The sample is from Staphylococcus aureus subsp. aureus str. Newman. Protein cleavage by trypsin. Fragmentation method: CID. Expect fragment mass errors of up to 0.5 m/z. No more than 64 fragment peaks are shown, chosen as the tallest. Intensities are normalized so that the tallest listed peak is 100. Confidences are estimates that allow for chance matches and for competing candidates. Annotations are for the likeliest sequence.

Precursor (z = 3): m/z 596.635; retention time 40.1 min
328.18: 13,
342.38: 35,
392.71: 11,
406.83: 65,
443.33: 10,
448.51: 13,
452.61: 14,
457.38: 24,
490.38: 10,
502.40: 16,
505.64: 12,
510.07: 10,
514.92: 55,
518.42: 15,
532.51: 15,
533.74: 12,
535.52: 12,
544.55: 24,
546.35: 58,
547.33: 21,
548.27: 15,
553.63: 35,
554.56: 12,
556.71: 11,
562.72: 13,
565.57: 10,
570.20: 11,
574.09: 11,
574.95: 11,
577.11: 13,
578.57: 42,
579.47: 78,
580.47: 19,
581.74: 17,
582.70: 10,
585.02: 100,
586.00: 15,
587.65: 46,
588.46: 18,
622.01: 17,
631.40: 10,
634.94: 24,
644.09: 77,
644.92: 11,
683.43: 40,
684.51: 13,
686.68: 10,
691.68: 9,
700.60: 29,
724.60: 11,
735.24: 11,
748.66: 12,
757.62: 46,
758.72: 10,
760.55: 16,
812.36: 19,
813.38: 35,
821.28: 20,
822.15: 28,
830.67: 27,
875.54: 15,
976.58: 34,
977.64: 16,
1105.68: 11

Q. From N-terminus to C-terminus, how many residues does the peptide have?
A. Length: 14 residues.

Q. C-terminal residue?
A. K (lysine).

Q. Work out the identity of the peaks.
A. 342.38: b_5++ | 406.83: b_6++ | 457.38: b_7++ | 502.40: y_4+ | 514.92: b_8++ | 546.35: b_4+ | 547.33: b_4+ isotope | 553.63: y_9++ | 579.47: b_9++ | 622.01: y_10++ | 631.40: y_5+ | 644.09: b_10++ | 683.43: b_5+ | 684.51: b_5+ isotope | 700.60: b_11++ | 757.62: b_12++ | 760.55: y_6+ | 812.36: b_6+ | 875.54: y_7+ | 976.58: y_8+ | 977.64: y_8+ isotope | 1105.68: y_9+

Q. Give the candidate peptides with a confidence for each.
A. RELFHETDEEINKK
Match confidence: 0.99